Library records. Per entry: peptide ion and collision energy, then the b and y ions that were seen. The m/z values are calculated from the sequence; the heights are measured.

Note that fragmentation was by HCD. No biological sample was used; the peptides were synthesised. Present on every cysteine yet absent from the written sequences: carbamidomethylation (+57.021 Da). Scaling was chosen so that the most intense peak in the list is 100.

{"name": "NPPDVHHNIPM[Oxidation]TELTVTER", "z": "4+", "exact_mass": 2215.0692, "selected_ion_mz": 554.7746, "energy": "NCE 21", "masses": [175.12,203.11,212.10,252.64,303.17,304.16,359.71,405.21,423.53,424.18,456.21,457.22,474.75,500.23,504.28,512.75,537.92,548.27,565.28,571.61,596.80,605.33,634.80,669.00,685.32,718.41,749.84,797.37,806.38,847.45,856.91,948.50,1024.50], "heights": [5,2,11,7,18,5,15,55,13,2,5,5,4,31,51,18,7,18,2,13,5,100,27,13,18,78,91,5,27,4,13,5,7], "assignment": ["y(1)","y(3)++","b(2)","y(4)++","y(5)++","y(2)","y(6)++","y(3)","b(11)+++","b(4)","b(8)++","b(12)+++","y(8)++","b(13)+++","y(4)","b(9)++","b(14)+++","y(9)++","y(14)+++","b(15)+++","y(10)++","y(5)","b(11)++","y(17)+++","b(12)++","y(6)","b(13)++","b(7)","b(14)++","y(7)","b(15)++","y(8)","b(9)"]}

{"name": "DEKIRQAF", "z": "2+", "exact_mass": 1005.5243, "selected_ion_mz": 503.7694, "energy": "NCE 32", "masses": [166.09,237.12,373.17,381.73,385.71,421.23,446.26,486.26,521.28,634.37,762.46], "heights": [100,60,35,25,17,18,32,23,30,88,43], "assignment": ["y(1)","y(2)","b(3)","y(6)++","b(6)++","b(7)++","y(7)++","b(4)","y(4)","y(5)","y(6)"]}

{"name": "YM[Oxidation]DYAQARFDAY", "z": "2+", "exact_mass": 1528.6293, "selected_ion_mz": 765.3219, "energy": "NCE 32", "masses": [182.08,253.12,311.11,426.13,589.20,639.27,660.23,671.31,742.35,870.41,941.45,1015.43,1104.51,1219.54,1277.53,1348.56,1366.57], "heights": [16,8,28,57,4,2,3,18,36,43,78,2,54,100,3,2,4], "assignment": ["y(1)","y(2)","b(2)","b(3)","b(4)","b(10)++","b(5)","y(5)","y(6)","y(7)","y(8)","b(8)","y(9)","y(10)","b(10)","b(11)","y(11)"]}

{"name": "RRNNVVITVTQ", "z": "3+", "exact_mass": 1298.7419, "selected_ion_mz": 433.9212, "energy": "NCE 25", "masses": [147.08,248.12,370.22,426.76,477.29,526.82,577.34], "heights": [57,34,3,11,62,95,100], "assignment": ["y(1)","y(2)","b(6)++","b(7)++","b(8)++","b(9)++","b(10)++"]}

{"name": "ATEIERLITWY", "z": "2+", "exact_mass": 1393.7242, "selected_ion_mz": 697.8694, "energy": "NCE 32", "masses": [173.09,182.08,302.13,350.68,368.16,415.22,469.21,514.29,582.29,700.36,813.45,851.48,926.53,980.52,1027.58,1093.60,1213.66,1222.65], "heights": [11,22,8,2,31,2,7,5,1,22,35,13,89,32,100,29,16,19], "assignment": ["b(2)","y(1)","b(3)","b(6)++","y(2)","b(4)","y(3)","b(9)++","y(4)","b(6)","b(7)","y(6)","b(8)","y(7)","b(9)","y(8)","b(10)","y(9)"]}

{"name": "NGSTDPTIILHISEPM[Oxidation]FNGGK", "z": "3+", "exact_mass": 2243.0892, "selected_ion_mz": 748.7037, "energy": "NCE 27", "masses": [147.11,172.07,259.10,261.16,375.20,383.68,475.18,522.27,616.79,673.33,729.87,739.88,766.36,786.42,836.94,885.47,895.40,942.98,982.43,993.50,1037.02,1065.53,1095.51,1232.57,1345.66,1458.74], "heights": [1,27,13,3,2,3,12,2,5,4,12,1,18,6,4,100,5,24,20,32,18,8,11,13,5,3], "assignment": ["y(1)","b(2)","b(3)","y(3)","y(4)","y(7)++","b(5)","y(5)","y(11)++","y(12)++","y(13)++","b(14)++","y(7)","y(14)++","y(15)++","y(16)++","y(8)","y(17)++","y(9)","y(18)++","y(19)++","y(20)++","y(10)","y(11)","y(12)","y(13)"]}

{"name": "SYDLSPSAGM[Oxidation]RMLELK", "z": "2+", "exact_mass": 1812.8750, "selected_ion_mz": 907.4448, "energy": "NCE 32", "masses": [147.11,251.10,260.20,366.13,389.24,479.21,566.25,624.83,668.34,724.88,782.40,993.52,1064.56,1151.59,1248.64,1335.68,1554.69,1563.79], "heights": [24,20,32,100,5,14,17,43,19,19,12,8,4,5,54,21,10,3], "assignment": ["y(1)","b(2)","y(2)","b(3)","y(3)","b(4)","b(5)","y(11)++","y(12)++","y(13)++","y(14)++","y(8)","y(9)","y(10)","y(11)","y(12)","b(14)","y(14)"]}

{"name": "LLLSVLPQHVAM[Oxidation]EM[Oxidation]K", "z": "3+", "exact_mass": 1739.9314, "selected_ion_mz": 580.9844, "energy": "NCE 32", "masses": [147.11,227.18,294.15,340.26,423.19,427.29,439.20,503.23,526.36,551.75,570.23,608.30,641.26,657.83,701.35,740.33,757.89,814.43,877.39,1005.45,1102.50,1215.59], "heights": [5,96,11,6,3,2,8,3,2,100,4,39,15,12,36,9,37,5,14,3,43,4], "assignment": ["y(1)","b(2)","y(2)","b(3)","y(3)","b(4)","y(7)++","y(8)++","b(5)","y(9)++","y(4)","y(10)++","y(5)","y(11)++","y(12)++","y(6)","y(13)++","y(14)++","y(7)","y(8)","y(9)","y(10)"]}

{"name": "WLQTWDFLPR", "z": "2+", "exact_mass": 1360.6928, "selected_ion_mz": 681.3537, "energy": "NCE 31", "masses": [175.12,272.17,300.17,385.26,428.23,529.28,532.32,647.35,833.43,934.48,1062.54,1175.62], "heights": [19,100,20,9,6,3,35,32,36,55,58,15], "assignment": ["y(1)","y(2)","b(2)","y(3)","b(3)","b(4)","y(4)","y(5)","y(6)","y(7)","y(8)","y(9)"]}

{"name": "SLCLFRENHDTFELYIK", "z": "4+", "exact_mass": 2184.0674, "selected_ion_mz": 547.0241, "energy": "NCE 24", "masses": [147.11,201.12,458.55,522.26,536.34,571.29,608.98,640.32,662.32,665.39,687.32,700.02,760.85,812.46,825.37,913.50], "heights": [2,11,1,1,2,2,8,1,100,3,2,8,1,2,2,2], "assignment": ["y(1)","b(2)","b(11)+++","y(12)+++","y(4)","y(13)+++","y(14)+++","y(10)++","y(15)+++","y(5)","b(11)++","y(16)+++","b(12)++","y(6)","b(13)++","y(7)"]}

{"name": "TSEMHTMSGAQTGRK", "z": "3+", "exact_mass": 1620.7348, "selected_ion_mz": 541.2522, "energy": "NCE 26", "masses": [147.11,189.09,231.15,295.17,318.13,330.69,359.20,360.24,402.72,461.28,468.24,481.69,517.21,518.76,581.24,586.23,587.29,589.34,631.76,652.81,660.38,687.28,717.33,760.85,804.43,818.32,905.35,935.47,962.37,1033.41,1036.52], "heights": [3,45,8,13,15,8,12,15,12,52,8,7,10,35,5,13,65,40,2,65,5,7,100,65,13,3,3,3,10,12,7], "assignment": ["y(1)","b(2)","y(4)++","y(5)++","b(3)","y(6)++","y(7)++","y(3)","y(8)++","y(4)","y(9)++","b(9)++","b(10)++","y(10)++","b(11)++","b(5)","y(11)++","y(5)","b(12)++","y(12)++","y(6)","b(6)","y(13)++","y(14)++","y(8)","b(7)","b(8)","y(9)","b(9)","b(10)","y(10)"]}